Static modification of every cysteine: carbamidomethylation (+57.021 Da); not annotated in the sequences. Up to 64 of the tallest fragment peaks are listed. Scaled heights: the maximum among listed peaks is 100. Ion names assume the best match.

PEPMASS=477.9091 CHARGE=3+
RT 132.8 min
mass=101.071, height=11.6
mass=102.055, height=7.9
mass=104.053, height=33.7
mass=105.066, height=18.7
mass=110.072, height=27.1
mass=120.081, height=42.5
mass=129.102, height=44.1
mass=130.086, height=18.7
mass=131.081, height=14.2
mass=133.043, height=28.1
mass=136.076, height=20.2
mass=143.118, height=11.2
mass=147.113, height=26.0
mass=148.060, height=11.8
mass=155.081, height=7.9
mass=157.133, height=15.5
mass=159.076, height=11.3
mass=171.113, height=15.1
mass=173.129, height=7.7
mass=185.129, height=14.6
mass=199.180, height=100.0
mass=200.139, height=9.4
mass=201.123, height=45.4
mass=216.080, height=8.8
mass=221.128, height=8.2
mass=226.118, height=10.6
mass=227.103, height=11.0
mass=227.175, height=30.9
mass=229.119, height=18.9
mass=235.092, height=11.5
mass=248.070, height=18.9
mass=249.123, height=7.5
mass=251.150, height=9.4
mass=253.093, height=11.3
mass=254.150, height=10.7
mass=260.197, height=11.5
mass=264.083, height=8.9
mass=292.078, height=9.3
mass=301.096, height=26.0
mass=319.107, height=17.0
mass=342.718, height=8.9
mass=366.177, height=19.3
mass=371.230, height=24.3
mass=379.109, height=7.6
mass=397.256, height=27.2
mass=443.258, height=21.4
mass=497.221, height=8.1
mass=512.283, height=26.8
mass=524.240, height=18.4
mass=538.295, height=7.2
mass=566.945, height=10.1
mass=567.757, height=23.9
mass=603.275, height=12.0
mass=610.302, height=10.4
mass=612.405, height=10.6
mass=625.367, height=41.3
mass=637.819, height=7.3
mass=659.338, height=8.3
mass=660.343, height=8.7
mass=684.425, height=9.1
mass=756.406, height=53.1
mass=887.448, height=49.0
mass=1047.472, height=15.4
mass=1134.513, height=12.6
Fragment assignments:
| m/z | ion |
|---|---|
| 147.11 | y1 |
| 260.20 | y2 |
| 397.26 | y3 |
| 512.28 | y4 |
| 625.37 | y5 |
| 756.41 | y6 |
| 887.45 | y7 |
| 1047.47 | y8 |
| 524.24 | y8^2 |
| 1134.51 | y9 |
| 567.76 | y9^2 |
| 603.28 | y10^2 |
| 227.18 | b2 |
| 129.10 | y1-18 |
| 130.09 | y1-17 |
| 199.18 | a2 |
| 131.08 | AS-28 internal |
| 157.13 | LA-28 internal |
| 159.08 | AS internal |
| 185.13 | LA internal |
| 201.12 | LD-28 internal |
| 229.12 | LD internal |
| 248.07 | SC internal |
| 251.15 | HL internal |
| 253.09 | DH internal |
| 264.08 | CM-28 internal |
| 292.08 | CM internal |
| 301.10 | ASC-18 internal |
| 319.11 | ASC internal |
| 366.18 | LDH internal |
| 379.11 | SCM internal |
| 104.05 | immonium M |
| 110.07 | immonium H |
| 133.04 | immonium C(cam) |
Top hit: LLASCMMLDHLK (99%)
Modified residues: only the fixed ones
Calculated monoisotopic mass: 1430.7084 Da
Error: -2.0 ppm
Matched intensity: 70%
Cleavages seen: 10 of 11
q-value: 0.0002
From protein: Isocitrate dehydrogenase [NAD] subunit gamma, mitochondrial (IDH3G, P51553)
Residues: 329-340
Taxon: Homo sapiens
Precursor neutral mass: 1430.705 Da
Stretches of unproven order: none

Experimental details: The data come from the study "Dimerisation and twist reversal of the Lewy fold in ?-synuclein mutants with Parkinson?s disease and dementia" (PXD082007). organism=Homo sapiens. Proteolytic enzyme: trypsin. Fragmented by HCD.